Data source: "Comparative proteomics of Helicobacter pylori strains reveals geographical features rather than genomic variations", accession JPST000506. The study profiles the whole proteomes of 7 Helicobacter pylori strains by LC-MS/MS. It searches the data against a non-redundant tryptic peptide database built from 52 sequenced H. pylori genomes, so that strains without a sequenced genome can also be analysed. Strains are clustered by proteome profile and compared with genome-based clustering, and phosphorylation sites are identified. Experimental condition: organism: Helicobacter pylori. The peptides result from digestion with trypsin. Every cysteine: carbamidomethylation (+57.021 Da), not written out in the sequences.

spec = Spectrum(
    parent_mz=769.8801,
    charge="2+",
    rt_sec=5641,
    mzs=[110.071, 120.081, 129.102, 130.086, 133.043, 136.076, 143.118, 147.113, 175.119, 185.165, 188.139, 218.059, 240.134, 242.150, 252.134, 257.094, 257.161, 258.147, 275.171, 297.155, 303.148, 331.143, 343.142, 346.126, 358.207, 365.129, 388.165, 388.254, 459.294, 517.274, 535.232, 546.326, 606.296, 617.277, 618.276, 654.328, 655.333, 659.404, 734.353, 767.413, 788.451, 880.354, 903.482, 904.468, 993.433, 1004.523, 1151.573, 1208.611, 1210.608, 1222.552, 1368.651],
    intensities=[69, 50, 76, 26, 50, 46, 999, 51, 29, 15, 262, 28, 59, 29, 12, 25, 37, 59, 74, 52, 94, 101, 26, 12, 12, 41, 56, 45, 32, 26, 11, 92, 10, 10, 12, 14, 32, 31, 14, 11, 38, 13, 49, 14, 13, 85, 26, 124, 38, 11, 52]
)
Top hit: ICGAFSDEISAIQK [moderate] / LCGAFSDEISAIQK [very low]
The sequence fits with Ile and with Leu.
Observed mass: 1537.746 Da
Fragment matches (first sequence): 147.113 is y1, 275.171 is y2, 388.254 is y3, 459.294 is y4, 546.326 is y5, 659.404 is y6, 788.451 is y7, 903.482 is y8, 1208.611 is y11, 331.143 is b3, 880.354 is b8, 993.433 is b9, 129.102 is y1-H2O, 130.086 is y1-NH3, 257.161 is y2-H2O, 258.147 is y2-NH3, 618.276 is b6-H2O, 303.148 is a3, 120.081 is imm F, 133.043 is imm C(cam)
Probable second peptide in the scan: TRNYAQEELDNNKVEGVTEILHVNER [z=4] - 175.119 is y1, 517.274 is y4, 606.296 is b5, 654.328 is y5, 734.353 is b6, 767.413 is y6